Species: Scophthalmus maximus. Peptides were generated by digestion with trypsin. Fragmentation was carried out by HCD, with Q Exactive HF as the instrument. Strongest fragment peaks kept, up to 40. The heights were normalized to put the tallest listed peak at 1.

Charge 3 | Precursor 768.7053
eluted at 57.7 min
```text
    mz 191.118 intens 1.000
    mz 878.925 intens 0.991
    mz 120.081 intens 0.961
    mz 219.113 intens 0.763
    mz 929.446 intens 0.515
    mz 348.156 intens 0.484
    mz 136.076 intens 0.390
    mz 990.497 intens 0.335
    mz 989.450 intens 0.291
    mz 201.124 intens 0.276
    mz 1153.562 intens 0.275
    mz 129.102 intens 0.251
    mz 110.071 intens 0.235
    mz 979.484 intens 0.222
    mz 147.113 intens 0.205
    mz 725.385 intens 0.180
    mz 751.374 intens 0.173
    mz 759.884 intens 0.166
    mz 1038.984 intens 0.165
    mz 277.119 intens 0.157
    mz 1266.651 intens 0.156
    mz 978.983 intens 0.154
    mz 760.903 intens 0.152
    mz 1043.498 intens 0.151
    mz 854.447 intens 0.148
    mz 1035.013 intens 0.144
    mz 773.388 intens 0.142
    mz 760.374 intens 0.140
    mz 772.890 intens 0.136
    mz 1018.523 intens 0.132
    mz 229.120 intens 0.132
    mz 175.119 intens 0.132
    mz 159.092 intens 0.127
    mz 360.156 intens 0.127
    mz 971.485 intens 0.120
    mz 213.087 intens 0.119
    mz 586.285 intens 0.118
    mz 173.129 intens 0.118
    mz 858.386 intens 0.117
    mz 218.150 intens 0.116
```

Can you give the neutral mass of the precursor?
That works out to 2303.094 Da: (m/z − 1.00728) × 3.

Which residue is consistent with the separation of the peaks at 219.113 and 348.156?
The match is glutamate (E): gap 129.043, residue mass 129.043.

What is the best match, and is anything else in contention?
AFEVTPDFMLYHQGVYTSAK
Certainty: 0.99
Could also be: none close

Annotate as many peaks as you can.
m/z 110.071: immonium H
m/z 120.081: immonium F
m/z 129.102: y1-H2O
m/z 136.076: immonium Y
m/z 147.113: y1
m/z 191.118: a2
m/z 201.124: y2-NH3
m/z 213.087: internal PD
m/z 218.150: y2
m/z 219.113: b2
m/z 229.120: internal EV
m/z 277.119: internal FE
m/z 348.156: b3
m/z 360.156: internal PDF
m/z 725.385: y7
m/z 772.890: y13 2+
m/z 773.388: y13 2+ isotope
m/z 878.925: y15 2+
m/z 929.446: y16 2+
m/z 978.983: y17 2+
m/z 979.484: y17 2+ isotope
m/z 990.497: y9
m/z 1043.498: y18 2+
m/z 1153.562: y10
m/z 1266.651: y11

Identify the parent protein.
Cathepsin H (ctsh, A0A8D3CIQ5), residues 242 to 261; number of other genes with the same peptide: 2.

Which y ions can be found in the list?
y1, y2, y7, y9, y10, y11, y13, y15, y16, y17 and y18.

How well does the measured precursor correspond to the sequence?
That is an error of +0.4 ppm, since the calculated m/z is 768.7050.